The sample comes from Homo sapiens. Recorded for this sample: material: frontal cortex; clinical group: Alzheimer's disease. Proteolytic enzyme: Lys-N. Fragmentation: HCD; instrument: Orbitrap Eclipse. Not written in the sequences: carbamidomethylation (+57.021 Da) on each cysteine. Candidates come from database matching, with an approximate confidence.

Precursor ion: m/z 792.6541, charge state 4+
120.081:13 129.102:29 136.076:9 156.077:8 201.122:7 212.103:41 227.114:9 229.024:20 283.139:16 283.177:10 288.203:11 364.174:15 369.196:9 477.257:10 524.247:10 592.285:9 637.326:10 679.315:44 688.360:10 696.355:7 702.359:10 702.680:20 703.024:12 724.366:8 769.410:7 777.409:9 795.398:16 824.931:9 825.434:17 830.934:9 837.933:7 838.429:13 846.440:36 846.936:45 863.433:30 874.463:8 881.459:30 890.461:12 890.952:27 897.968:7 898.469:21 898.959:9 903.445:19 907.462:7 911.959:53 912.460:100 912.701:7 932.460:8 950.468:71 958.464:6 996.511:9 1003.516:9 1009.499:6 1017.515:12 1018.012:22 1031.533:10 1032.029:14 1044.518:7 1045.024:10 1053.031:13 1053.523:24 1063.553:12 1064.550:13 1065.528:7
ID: (carb)-KKVADALTNAVAHVDDMPNALSALSDLHAH [0.20] / KK(carb)VADALTNAVAHVDDMPNALSALSDLHAH [0.10] / other [0.70]
Positional isomers that this scan does not fully resolve.
Fragment ions, taking the likeliest candidate:
y1 156.08
y2 227.11
int. PNA 283.14
b2-17 283.18
y3 364.17
y4 477.26
y5 592.29
y6 679.32
b20(3+) 702.36
b16-17(2+) 837.93
b16-17(2+)+i 838.43
b16(2+) 846.44
b16(2+)+i 846.94
y8 863.43
b17(2+) 911.96
b17(2+)+i 912.46
y9-18 932.46
y9 950.47
b19(2+) 1017.52
b19(2+)+i 1018.01
b20-17(2+) 1044.52
b20-17(2+)+i 1045.02
b20(2+) 1053.03
y10 1063.55
y10+i 1064.55